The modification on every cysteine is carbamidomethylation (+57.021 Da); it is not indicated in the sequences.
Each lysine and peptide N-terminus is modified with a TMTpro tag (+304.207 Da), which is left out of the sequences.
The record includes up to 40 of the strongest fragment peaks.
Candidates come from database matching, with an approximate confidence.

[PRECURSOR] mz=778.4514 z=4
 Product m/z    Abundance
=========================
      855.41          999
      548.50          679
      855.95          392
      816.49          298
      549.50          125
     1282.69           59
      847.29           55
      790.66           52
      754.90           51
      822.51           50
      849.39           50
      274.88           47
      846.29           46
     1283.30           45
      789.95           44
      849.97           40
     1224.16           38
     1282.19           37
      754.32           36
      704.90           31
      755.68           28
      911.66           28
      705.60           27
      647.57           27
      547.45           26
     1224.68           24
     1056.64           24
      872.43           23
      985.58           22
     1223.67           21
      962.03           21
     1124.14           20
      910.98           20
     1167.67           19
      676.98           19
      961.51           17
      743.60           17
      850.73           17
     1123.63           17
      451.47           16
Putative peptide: YGILVGDTDLGVALETQTLSLVPK
Estimated confidence: fairly confident, 90%
Monoisotopic mass: 3109.7772 Da
Precursor mass error: -0.2 ppm
Explained intensity: 26%
From protein: Aminopeptidase N (KY5_1178, A0A291Q3X4)
Protein positions: 296-319
Species: Streptomyces formicae
Neutral mass: 3109.776 Da
Matched peaks:
548.50 → y2+
549.50 → y2+ 13C
274.88 → y2++
789.95 → b13++
647.57 → y3+
451.47 → y1+

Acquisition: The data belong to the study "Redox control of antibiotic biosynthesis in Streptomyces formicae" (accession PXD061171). The biological source of the sample is Streptomyces formicae. Sample details: material: whole-cell biomass; medium: SFM agar; time: 5 days growth. Protease for the digest: trypsin. Measured on Orbitrap Eclipse (CID). Fragments were measured at unit resolution, so match them within 0.5 m/z.